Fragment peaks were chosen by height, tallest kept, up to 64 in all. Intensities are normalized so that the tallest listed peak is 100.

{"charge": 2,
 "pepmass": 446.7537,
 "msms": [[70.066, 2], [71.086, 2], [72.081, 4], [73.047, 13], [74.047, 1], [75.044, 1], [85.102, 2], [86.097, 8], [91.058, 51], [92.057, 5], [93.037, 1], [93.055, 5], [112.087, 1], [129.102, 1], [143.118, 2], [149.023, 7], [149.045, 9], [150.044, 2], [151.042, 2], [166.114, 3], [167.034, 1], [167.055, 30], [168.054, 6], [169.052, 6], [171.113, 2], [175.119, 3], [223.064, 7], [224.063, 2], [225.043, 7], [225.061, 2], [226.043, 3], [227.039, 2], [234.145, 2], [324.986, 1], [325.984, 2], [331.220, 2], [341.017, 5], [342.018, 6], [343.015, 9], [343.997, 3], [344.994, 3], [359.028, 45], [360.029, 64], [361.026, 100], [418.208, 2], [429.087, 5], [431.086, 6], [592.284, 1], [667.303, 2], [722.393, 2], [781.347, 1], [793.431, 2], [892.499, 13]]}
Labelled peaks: y1+ at 175.119, y2+ at 331.220, y5+ at 722.393, y6+ at 793.431, b2+ at 171.113, y4-NH3+ at 592.284, a2+ at 143.118, prec+ at 892.499, immonium V at 72.081, immonium L/I at 86.097, immonium R-NH3 at 112.087
Proposed peptides: {"VAIYDRR": 0.35}

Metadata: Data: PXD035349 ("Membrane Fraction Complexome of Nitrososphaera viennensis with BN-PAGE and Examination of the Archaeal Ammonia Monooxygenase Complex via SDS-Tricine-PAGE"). Taxon: Nitrososphaera viennensis EN76. Recorded for this sample: strain: EN76; material: membrane fraction; medium: freshwater medium with ammonium chloride and pyruvate; setting: continuous bioreactor culture; extract: n-dodecyl-beta-D-maltoside solubilised membrane proteins, gel bands. The proteins had been digested by trypsin. The instrument was Q Exactive HF. These are deconvoluted peaks, so an ion of higher charge, the precursor included, can appear at its 1+ m/z.